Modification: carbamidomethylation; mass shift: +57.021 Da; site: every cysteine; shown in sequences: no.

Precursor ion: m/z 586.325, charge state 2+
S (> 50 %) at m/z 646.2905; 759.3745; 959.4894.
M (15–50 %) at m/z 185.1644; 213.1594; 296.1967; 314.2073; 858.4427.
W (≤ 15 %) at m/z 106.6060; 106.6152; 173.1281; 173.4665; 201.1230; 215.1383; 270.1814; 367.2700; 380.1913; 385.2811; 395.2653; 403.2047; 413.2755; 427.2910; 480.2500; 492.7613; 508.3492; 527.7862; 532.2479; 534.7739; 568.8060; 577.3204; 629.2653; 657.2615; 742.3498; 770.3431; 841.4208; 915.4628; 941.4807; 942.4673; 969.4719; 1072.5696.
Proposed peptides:
1. VLTVINENNR [very strong, 99%]
Elemental formula: C49H86N16O17; Share of listed intensity explained: 93%; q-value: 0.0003; From protein: 60S ribosomal protein L35 (rpl35, B6JWH3); Species: Schizosaccharomyces japonicus; Observed mass: 1170.635 Da
Identified fragments: 173.1281 is int TV-CO, 185.1644 is a(2), 201.1230 is int TV, 213.1594 is b(2), 215.1383 is int LT, 296.1967 is b(3)-H2O, 314.2073 is b(3), 380.1913 is y(6)^2, 385.2811 is a(4), 395.2653 is b(4)-H2O, 403.2047 is y(3), 413.2755 is b(4), 427.2910 is int LTVI, 480.2500 is y(8)^2, 508.3492 is b(5)-H2O, 527.7862 is y(9)-H2O^2, 532.2479 is y(4), 577.3204 is precursor-H2O^2, 629.2653 is y(5)-NH3, 646.2905 is y(5), 742.3498 is y(6)-NH3, 759.3745 is y(6), 841.4208 is y(7)-NH3, 858.4427 is y(7), 941.4807 is y(8)-H2O, 942.4673 is y(8)-NH3, 959.4894 is y(8), 1072.5696 is y(9)

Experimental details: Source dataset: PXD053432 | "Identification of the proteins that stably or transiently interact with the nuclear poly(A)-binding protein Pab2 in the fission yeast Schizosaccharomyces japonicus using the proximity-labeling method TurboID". Organism(s): Schizosaccharomyces japonicus. Recorded for this sample: material: vegetative cells; genotype: Pab2-TurboID fusion; treatment: bait: Pab2-TurboID proximity labeling; extract: streptavidin enrichment of biotinylated proteins. The digesting enzyme was trypsin. Instrument = Orbitrap Fusion; fragmentation = HCD.